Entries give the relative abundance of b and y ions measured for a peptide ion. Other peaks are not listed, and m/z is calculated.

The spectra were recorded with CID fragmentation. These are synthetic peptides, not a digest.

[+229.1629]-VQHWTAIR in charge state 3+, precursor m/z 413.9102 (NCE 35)
175.119 : 100 <y1>
230.648 : 60 <y4++>
288.203 : 60 <y2>
297.682 : 460 <b3++>
323.687 : 150 <y5++>
329.239 : 60 <b1>
359.240 : 270 <y3>
390.721 : 579 <b4++>
392.217 : 390 <y6++>
441.245 : 150 <b5++>
456.246 : 40 <y7++>
457.297 : 569 <b2>
460.288 : 999 <y4>
476.764 : 160 <b6++>
533.306 : 669 <b7++>
594.356 : 709 <b3>
646.367 : 500 <y5>

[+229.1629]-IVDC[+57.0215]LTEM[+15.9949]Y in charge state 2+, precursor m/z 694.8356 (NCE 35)
329.117 : 548 <y2>
343.254 : 78 <b1>
442.323 : 137 <b2>
458.159 : 215 <y3>
557.350 : 118 <b3>
559.207 : 294 <y4>
672.291 : 215 <y5>
717.380 : 59 <b4>
830.464 : 725 <b5>
832.322 : 78 <y6>
931.512 : 646 <b6>
947.349 : 98 <y7>
1046.417 : 39 <y8>
1060.555 : 999 <b7>
1207.590 : 78 <b8>

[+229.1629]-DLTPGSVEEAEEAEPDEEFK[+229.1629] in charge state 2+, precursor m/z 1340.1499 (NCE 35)
376.276 : 10 <y1>
458.281 : 70 <b2>
523.344 : 100 <y2>
559.329 : 280 <b3>
652.387 : 100 <y3>
656.382 : 10 <b4>
713.403 : 30 <b5>
781.429 : 390 <y4>
800.435 : 80 <b6>
896.456 : 30 <y5>
899.504 : 110 <b7>
940.436 : 280 <y14++>
993.509 : 999 <y6>
1028.546 : 160 <b8>
1060.989 : 40 <y17++>
1111.513 : 30 <y18++>
1122.552 : 180 <y7>
1157.589 : 230 <b9>
1168.055 : 30 <y19++>
1193.589 : 300 <y8>
1228.626 : 140 <b10>
1322.631 : 170 <y9>
1357.668 : 110 <b11>
1451.674 : 130 <y10>
1486.711 : 150 <b12>
1522.711 : 170 <y11>
1557.748 : 200 <b13>
1651.754 : 110 <y12>
1686.791 : 500 <b14>
1780.796 : 100 <y13>
1879.865 : 30 <y14>
1898.870 : 160 <b16>
1966.897 : 20 <y15>

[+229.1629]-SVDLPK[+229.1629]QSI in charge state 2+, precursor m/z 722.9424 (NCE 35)
317.202 : 80 <b1>
416.271 : 70 <b2>
531.298 : 999 <b3>
549.850 : 150 <b6++>
613.879 : 280 <b7++>
644.382 : 230 <b4>
657.395 : 270 <b8++>
704.450 : 40 <y4>
801.503 : 420 <y5>
914.587 : 819 <y6>
1029.614 : 120 <y7>
1128.683 : 70 <y8>

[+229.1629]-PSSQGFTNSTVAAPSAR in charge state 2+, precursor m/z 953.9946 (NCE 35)
333.188 : 11 <y3>
414.255 : 218 <b2>
430.241 : 620 <y4>
501.287 : 517 <b3>
537.781 : 23 <y11++>
572.315 : 425 <y6>
611.315 : 103 <y12++>
629.346 : 436 <b4>
671.383 : 253 <y7>
686.367 : 368 <b5>
703.855 : 23 <y14++>
747.371 : 46 <y15++>
772.431 : 218 <y8>
833.435 : 655 <b6>
859.463 : 390 <y9>
934.483 : 264 <b7>
973.506 : 253 <y10>
1048.526 : 287 <b8>
1074.554 : 528 <y11>
1135.558 : 126 <b9>
1221.622 : 276 <y12>
1236.606 : 321 <b10>
1278.644 : 964 <y13>
1335.674 : 413 <b11>
1406.711 : 919 <b12>
1477.748 : 999 <b13>
1493.734 : 321 <y15>
1580.766 : 184 <y16>
1661.833 : 34 <b15>
1732.870 : 184 <b16>

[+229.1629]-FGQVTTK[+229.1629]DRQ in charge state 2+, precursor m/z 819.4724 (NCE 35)
303.178 : 178 <y2>
377.239 : 71 <b1>
434.260 : 36 <b2>
562.319 : 143 <b3>
610.874 : 36 <b7++>
631.357 : 107 <y9++>
661.387 : 107 <b4>
668.387 : 357 <b8++>
746.438 : 999 <b9++>
762.435 : 71 <b5>
775.462 : 71 <y4>
876.510 : 71 <y5>
977.558 : 143 <y6>
1076.626 : 107 <y7>
1220.740 : 36 <b7>
1261.706 : 178 <y9>
1335.767 : 428 <b8>

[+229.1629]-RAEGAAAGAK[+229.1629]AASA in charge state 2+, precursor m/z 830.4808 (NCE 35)
248.124 : 70 <y3>
386.271 : 90 <b1>
457.308 : 70 <b2>
473.780 : 10 <y9++>
537.809 : 20 <y11++>
586.351 : 220 <b3>
602.330 : 20 <y12++>
643.372 : 30 <b4>
671.404 : 470 <b10++>
676.419 : 100 <y5>
706.922 : 509 <b11++>
714.410 : 80 <b5>
742.441 : 290 <b12++>
747.456 : 60 <y6>
785.447 : 130 <b6>
785.957 : 999 <b13++>
804.478 : 40 <y7>
875.515 : 90 <y8>
913.505 : 60 <b8>
946.552 : 60 <y9>
1017.589 : 40 <y10>
1074.610 : 300 <y11>
1203.653 : 40 <y12>
1274.690 : 110 <y13>
1412.837 : 30 <b11>
1483.875 : 20 <b12>

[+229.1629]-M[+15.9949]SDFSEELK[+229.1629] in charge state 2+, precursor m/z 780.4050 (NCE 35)
376.276 : 200 <y1>
489.360 : 400 <y2>
579.265 : 400 <b3>
618.402 : 200 <y3>
981.545 : 999 <y6>

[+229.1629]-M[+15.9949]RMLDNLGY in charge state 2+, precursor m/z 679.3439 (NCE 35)
446.733 : 999 <b5++>
503.754 : 200 <b6++>
560.296 : 400 <b7++>
588.807 : 400 <b8++>

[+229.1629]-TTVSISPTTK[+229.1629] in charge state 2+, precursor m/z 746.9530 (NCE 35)
331.218 : 130 <b1>
376.276 : 240 <y1>
432.266 : 280 <b2>
477.323 : 170 <y2>
531.334 : 350 <b3>
578.371 : 70 <y3>
618.366 : 509 <b4>
675.424 : 959 <y4>
731.450 : 549 <b5>
762.456 : 999 <y5>
818.482 : 619 <b6>
875.540 : 280 <y6>
962.572 : 729 <y7>
1016.583 : 80 <b8>
1061.640 : 260 <y8>
1117.630 : 80 <b9>
1162.688 : 270 <y9>

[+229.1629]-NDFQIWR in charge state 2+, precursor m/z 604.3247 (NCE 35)
301.674 : 50 <y4++>
344.213 : 250 <b1>
361.198 : 100 <y2>
459.240 : 899 <b2>
474.282 : 50 <y3>
734.367 : 450 <b4>
749.409 : 999 <y5>
847.451 : 549 <b5>
864.436 : 100 <y6>
1033.530 : 150 <b6>

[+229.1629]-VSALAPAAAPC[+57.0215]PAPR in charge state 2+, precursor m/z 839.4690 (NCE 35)
329.239 : 110 <b1>
416.271 : 100 <b2>
440.262 : 30 <y4>
487.308 : 260 <b3>
600.292 : 490 <y5>
671.429 : 719 <b5>
697.345 : 130 <y6>
768.482 : 80 <b6>
910.556 : 100 <b8>
981.593 : 140 <b9>
1007.509 : 999 <y10>
1078.646 : 360 <b10>
1191.630 : 160 <y12>
1238.677 : 40 <b11>
1262.667 : 80 <y13>
1349.699 : 270 <y14>
1406.766 : 20 <b13>

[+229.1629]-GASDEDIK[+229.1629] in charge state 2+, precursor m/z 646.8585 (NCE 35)
287.192 : 30 <b1>
358.229 : 40 <b2>
376.276 : 230 <y1>
445.261 : 30 <b3>
489.360 : 889 <y2>
560.288 : 420 <b4>
604.387 : 160 <y3>
689.330 : 80 <b5>
733.429 : 310 <y4>
804.357 : 999 <b6>
848.456 : 30 <y5>
917.441 : 90 <b7>
935.488 : 110 <y6>
1006.525 : 30 <y7>

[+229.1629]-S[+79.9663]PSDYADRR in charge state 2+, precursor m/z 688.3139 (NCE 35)
331.220 : 919 <y2>
340.677 : 10 <y5++>
397.169 : 270 <b1>
398.191 : 40 <y6++>
446.247 : 20 <y3>
490.233 : 40 <y8++>
517.284 : 20 <y4>
581.253 : 40 <b3>
601.258 : 40 <b8++>
680.347 : 360 <y5>
696.280 : 470 <b4>
795.374 : 40 <y6>
859.344 : 30 <b5>
930.381 : 40 <b6>
979.459 : 360 <y8>
1045.408 : 999 <b7>
1201.509 : 170 <b8>